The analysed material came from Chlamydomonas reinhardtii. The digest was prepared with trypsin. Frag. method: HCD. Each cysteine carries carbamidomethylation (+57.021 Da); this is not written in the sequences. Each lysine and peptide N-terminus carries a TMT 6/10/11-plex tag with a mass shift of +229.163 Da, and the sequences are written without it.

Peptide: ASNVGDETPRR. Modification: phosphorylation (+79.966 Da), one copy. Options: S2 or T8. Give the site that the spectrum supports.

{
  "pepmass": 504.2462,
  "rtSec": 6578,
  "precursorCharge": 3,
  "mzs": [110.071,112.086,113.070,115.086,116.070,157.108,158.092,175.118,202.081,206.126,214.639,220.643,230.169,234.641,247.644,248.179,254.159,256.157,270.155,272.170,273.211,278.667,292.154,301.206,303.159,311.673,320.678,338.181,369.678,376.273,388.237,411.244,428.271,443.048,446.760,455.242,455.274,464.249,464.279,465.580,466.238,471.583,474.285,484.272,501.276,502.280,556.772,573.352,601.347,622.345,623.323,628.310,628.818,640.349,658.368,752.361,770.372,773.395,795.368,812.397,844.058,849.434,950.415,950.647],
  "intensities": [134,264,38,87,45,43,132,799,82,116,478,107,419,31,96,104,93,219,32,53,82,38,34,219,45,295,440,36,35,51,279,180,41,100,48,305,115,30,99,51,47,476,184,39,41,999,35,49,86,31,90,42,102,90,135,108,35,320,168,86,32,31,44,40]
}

Checked against b2 at 388.237, b3 at 502.280 and b4 at 601.347: T8 fits, no fit for S2. It sits on T8: ASNVGDET(ph)PRR.

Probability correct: 99%
Fragment annotation:
502.280 → b3
175.118 → y1
214.639 → y3 2+
471.583 → precursor-H3PO4 3+
320.678 → y5-H3PO4 2+
230.169 → cleaved tag
773.395 → b6
388.237 → b2
112.086 → R-NH3 immonium
256.157 → y4-H3PO4 2+
301.206 → b1
474.285 → a3
411.244 → y3-NH3
658.368 → b5
158.092 → y1-NH3
206.126 → y3-NH3 2+
254.159 → internal PR
601.347 → b4
812.397 → y7-H3PO4
202.081 → internal SN
273.211 → a1
573.352 → a4
157.108 → y1-H2O
428.271 → y3
484.272 → b3-H2O
556.772 → y10-H3PO4 2+